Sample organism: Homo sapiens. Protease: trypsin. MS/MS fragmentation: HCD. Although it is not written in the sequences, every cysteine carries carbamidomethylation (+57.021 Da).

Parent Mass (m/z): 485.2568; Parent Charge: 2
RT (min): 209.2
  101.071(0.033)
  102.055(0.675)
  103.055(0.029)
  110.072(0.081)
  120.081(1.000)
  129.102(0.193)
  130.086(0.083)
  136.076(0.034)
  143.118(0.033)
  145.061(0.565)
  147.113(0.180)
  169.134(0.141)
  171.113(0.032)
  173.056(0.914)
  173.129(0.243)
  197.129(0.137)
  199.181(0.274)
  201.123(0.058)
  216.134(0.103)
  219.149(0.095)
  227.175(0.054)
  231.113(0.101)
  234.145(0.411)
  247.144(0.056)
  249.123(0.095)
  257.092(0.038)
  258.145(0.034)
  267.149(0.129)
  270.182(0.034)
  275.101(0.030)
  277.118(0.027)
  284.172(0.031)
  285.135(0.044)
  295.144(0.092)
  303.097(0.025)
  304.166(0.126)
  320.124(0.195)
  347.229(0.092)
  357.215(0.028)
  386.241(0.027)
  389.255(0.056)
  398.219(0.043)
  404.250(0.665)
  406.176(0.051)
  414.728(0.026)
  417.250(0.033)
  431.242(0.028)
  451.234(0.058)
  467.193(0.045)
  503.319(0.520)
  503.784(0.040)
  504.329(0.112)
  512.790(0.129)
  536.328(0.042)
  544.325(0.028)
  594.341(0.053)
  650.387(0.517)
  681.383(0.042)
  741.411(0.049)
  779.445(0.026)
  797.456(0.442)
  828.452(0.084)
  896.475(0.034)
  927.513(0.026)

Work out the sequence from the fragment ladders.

Precursor m/z 485.2568, charge 2+, neutral mass 968.499 Da.

Reading from the C-terminal end, the y series starts at water plus a proton (19.018):
y1 147.113: +128.095 = K
y2 234.145: +87.032 = S
y3 347.229: +113.084 = L/I
y4 404.250: +57.021 = G
y5 503.319: +99.069 = V
y6 650.387: +147.068 = F
y7 797.456: +147.069 = F
How far from the last y ion to MH+? 172.05 = possibly D + G

b fragments, read from the N-terminus, starting with one proton (1.007):
b ion 173.056: +172.049 = possibly D + G
b ion 320.124: +147.068 = F
b ion 467.193: +147.069 = F

Combined: [172.049 Da]FFVGLSK. These steps give only the mass of each gap. L is written for L/I.

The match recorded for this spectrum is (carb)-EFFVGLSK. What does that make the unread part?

(carb)-E weighs 172.048, for the gap of 172.049.
Whole peptide: calculated 968.497 Da, measured 968.499.

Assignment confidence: 99%
Ion assignments:
147.11: y1
234.15: y2
347.23: y3
404.25: y4
503.32: y5
650.39: y6
797.46: y7
173.06: b1
320.12: b2
467.19: b3
129.10: y1-H2O
130.09: y1-NH3
216.13: y2-H2O
386.24: y4-H2O
779.45: y7-H2O
145.06: a1
143.12: internal GL-CO
171.11: internal GL
173.13: internal LS-CO
201.12: internal LS
219.15: internal FV-CO
247.14: internal FV
258.15: internal GLS
267.15: internal FF-CO
270.18: internal VGL
295.14: internal FF
304.17: internal FVG
357.22: internal VGLS
417.25: internal FVGL
451.23: internal FFVG
102.06: immonium E
120.08: immonium F